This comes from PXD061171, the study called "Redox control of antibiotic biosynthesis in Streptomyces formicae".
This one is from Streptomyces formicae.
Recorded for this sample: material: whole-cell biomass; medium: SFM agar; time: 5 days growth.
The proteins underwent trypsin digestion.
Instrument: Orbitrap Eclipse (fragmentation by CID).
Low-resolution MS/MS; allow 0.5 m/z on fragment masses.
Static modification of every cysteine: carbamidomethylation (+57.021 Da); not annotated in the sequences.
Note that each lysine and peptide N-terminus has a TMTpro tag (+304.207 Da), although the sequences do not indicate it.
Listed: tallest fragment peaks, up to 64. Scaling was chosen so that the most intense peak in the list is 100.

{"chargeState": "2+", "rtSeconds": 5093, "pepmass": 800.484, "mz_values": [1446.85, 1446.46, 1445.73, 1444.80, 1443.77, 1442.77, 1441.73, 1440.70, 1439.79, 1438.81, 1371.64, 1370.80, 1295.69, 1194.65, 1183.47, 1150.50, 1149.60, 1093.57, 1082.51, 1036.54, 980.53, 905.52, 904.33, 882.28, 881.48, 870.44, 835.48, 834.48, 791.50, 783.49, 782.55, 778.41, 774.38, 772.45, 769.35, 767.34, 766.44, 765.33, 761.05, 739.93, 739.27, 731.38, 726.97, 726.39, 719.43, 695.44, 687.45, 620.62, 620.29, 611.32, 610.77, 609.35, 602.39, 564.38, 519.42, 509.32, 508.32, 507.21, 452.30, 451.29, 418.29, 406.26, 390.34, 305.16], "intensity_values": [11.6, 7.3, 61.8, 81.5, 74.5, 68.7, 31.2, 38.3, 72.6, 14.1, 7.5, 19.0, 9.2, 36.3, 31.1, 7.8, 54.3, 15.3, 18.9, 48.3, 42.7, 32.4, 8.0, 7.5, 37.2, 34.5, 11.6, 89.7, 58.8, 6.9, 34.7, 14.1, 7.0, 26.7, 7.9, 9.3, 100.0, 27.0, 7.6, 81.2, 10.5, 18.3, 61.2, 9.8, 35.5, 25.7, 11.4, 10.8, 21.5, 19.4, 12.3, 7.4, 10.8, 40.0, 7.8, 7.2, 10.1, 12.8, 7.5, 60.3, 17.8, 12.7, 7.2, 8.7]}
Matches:
#1 TTIVDAMLK, 99%
Modified residues: only the fixed ones; Intensity explained: 43%; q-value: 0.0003; Measured neutral mass: 1598.953 Da; Order not fixed by the main ion series: none
Fragment annotation: 766.44 (y4), 834.48 (b5), 451.29 (y1), 791.50 (parent-H2O++), 1149.60 (b8), 1036.54 (b7), 980.53 (y6), 564.38 (y2), 881.48 (y5), 1194.65 (y8), 719.43 (b4), 905.52 (b6), 695.44 (y3), 620.29 (b3), 1093.57 (y7), 507.21 (b2), 406.26 (b1), 835.48 (b5 isotope), 602.39 (b3-H2O), 767.34 (y4 isotope), 1150.50 (b8 isotope), 452.30 (y1 isotope)